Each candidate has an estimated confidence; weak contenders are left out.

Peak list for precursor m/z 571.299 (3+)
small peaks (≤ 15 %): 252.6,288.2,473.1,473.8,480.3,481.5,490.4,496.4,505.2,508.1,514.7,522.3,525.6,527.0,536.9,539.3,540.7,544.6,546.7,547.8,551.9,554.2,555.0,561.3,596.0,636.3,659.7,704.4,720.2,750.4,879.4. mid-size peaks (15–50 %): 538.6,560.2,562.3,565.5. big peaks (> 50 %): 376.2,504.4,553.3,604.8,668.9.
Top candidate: HVATVQNEEEAQK[TMT6plex]
How sure: 99%
Chemical formula: C69[13C]4H119N20[15N]O26
Cleavages seen: 8 of 12
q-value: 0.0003
Protein: Uncharacterized protein C1orf21 (C1orf21, Q9H246)
Measured neutral mass: 1710.875 Da
Order taken from the database: H1-V5
Matched peaks: 252.6 y2++, 288.2 y3++, 376.2 y1, 504.4 y2, 505.2 y2 M+1, 508.1 b5, 538.6 y7++, 560.2 b10-H2O++, 565.5 p-H2O+++, 596.0 b11-H2O++, 604.8 b11++, 636.3 b6, 659.7 b12-H2O++, 668.9 b12++, 704.4 y4, 750.4 b7, 879.4 b8

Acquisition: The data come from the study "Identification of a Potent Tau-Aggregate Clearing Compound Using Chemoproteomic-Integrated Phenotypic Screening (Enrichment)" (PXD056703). The sample was obtained from Homo sapiens. Chemoproteomic target identification for a tau-aggregate clearing compound: SH-SY5Y cells were treated with photoaffinity/alkyne probe compounds with or without excess competitor compound, and probe-labelled proteins were enriched and quantified by TMT multiplexing. The study aims to find the protein targets (e.g. ER thioredoxin-domain proteins) that mediate tau aggregate clearance. Live SH-SY5Y cells treated with probe (5 µM) ± competitor (25 µM) 30 min; lysis, CuAAC click to biotin-azide, MeOH/CHCl3 precipitation, reduction/alkylation, streptavidin enrichment, on-bead trypsin digestion, TMT labelling, fractionation; Orbitrap Fusion Lumos. Sample conditions: strain: SH-SY5Y; material: cell lysate; extract: streptavidin enrichment of probe-labelled proteins. Digestion protease: trypsin. Which instrument and fragmentation? Orbitrap Fusion Lumos and CID. Low-resolution MS/MS; allow 0.5 m/z on fragment masses.